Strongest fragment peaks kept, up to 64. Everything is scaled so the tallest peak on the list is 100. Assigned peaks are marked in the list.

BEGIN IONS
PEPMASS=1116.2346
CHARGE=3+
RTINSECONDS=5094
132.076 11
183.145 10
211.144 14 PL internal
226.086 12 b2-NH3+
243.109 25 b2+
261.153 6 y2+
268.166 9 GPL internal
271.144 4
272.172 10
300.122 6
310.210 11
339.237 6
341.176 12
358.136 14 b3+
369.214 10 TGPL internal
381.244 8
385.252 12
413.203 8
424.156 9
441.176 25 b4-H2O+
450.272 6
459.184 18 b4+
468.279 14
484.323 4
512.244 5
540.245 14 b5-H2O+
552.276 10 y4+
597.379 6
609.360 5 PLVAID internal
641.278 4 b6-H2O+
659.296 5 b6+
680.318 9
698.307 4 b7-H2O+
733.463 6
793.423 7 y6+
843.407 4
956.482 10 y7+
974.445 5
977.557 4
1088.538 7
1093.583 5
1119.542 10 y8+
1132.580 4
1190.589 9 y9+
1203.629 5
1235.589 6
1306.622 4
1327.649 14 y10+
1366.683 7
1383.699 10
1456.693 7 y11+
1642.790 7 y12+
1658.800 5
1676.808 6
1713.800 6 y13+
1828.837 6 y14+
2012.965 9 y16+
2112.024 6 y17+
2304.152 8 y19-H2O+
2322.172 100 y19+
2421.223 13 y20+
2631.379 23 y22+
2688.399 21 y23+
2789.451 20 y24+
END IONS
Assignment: NQDTVTGPLVPLVAIDAWEHAYYLQYQNK
Confidence: 0.99
Mods: none
Monoisotopic mass: 3345.6670 Da
Share of listed intensity explained: 66%
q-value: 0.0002

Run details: The protease here was trypsin.